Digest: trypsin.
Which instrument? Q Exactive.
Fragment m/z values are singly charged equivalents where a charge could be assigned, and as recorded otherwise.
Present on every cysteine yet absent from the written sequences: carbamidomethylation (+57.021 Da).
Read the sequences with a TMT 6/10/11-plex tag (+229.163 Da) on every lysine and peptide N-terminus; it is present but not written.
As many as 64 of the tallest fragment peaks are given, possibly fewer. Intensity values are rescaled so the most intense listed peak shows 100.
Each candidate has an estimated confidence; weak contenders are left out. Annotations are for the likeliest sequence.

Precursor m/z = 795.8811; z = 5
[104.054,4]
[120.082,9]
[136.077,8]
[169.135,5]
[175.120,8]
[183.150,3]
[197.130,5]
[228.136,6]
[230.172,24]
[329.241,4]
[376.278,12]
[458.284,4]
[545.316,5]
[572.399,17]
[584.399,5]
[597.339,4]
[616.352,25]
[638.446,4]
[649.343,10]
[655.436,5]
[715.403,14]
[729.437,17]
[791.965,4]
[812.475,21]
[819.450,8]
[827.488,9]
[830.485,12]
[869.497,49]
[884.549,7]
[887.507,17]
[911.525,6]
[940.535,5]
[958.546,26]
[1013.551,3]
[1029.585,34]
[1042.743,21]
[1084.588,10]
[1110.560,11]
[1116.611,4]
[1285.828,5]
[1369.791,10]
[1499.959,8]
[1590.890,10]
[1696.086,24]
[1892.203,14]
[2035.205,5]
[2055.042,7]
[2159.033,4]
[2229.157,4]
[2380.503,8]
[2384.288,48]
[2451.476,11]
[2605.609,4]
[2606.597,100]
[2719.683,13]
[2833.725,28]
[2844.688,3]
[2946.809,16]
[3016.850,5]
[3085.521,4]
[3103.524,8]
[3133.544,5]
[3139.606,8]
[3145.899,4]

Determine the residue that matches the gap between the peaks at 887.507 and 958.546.
Here the gap is 71.039, a match for alanine (A) with its residue mass of 71.037.

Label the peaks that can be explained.
104.054 immonium M; 169.135 internal-PV-CO; 197.130 internal-PV; 228.136 internal-LN; 230.172 cleaved tag; 376.278 y1; 458.284 b2; 545.316 b3; 572.399 y3; 616.352 b4; 715.403 internal-PEMK; 729.437 b5; 812.475 b6-H2O; 830.485 b6; 869.497 b7-H2O; 887.507 b7; 911.525 internal-PEMKPV; 940.535 b8-H2O; 958.546 b8; 1029.585 b9; 1042.743 y5; 1285.828 y7; 1369.791 b12; 1499.959 y9; 1696.086 y11; 1892.203 y13; 2380.503 y15; 2606.597 y17; 2719.683 y18; 2833.725 y19; 2946.809 y20; 3145.899 y23

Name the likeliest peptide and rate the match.
1. EVSALTGAALNLPEMKPVPVTIQDKLPVK	98%

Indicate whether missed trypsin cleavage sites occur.
The enzyme failed to cut after K25, giving a count of 1.